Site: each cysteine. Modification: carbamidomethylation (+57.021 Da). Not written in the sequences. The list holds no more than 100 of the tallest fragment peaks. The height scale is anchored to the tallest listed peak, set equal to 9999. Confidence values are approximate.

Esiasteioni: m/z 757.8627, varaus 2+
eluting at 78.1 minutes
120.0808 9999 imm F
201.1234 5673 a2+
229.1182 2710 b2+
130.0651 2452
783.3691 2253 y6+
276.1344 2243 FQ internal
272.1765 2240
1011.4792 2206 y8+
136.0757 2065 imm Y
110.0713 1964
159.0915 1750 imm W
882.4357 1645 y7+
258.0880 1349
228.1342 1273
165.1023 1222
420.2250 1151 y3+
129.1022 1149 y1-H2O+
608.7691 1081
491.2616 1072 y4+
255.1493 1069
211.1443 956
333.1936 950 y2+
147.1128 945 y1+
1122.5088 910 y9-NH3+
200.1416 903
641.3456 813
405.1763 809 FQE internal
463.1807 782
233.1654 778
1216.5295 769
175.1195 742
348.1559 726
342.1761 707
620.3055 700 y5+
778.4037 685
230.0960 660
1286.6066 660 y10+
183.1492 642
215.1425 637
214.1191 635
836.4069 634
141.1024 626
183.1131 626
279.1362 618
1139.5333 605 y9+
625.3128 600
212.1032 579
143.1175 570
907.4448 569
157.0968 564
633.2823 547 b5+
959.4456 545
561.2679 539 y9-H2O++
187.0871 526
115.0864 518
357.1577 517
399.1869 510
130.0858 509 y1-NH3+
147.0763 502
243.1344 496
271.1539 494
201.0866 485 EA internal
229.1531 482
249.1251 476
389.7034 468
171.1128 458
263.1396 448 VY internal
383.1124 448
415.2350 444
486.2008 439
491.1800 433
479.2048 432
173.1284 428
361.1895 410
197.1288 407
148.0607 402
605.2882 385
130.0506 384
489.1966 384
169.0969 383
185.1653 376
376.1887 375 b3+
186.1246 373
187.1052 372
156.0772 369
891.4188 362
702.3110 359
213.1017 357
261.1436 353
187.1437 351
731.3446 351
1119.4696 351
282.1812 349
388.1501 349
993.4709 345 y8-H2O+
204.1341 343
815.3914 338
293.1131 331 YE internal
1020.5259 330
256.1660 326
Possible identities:
1) DIFQEVYEASWK | 99%
PTMs: none | Formula: C71H99N15O22 | Monoisotopic mass: 1513.7089 Da | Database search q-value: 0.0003 | Observed mass: 1513.711 Da | Residues whose order the peaks leave open: D1-I2

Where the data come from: Recorded for this sample: organism: Arabidopsis thaliana; strain: Columbia; material: leaf apoplastic fluid; genotype: wild type; extract: Lys-C/trypsin digest. Digested with trypsin. The measurements used Q Exactive as the mass spectrometer and HCD for fragmentation.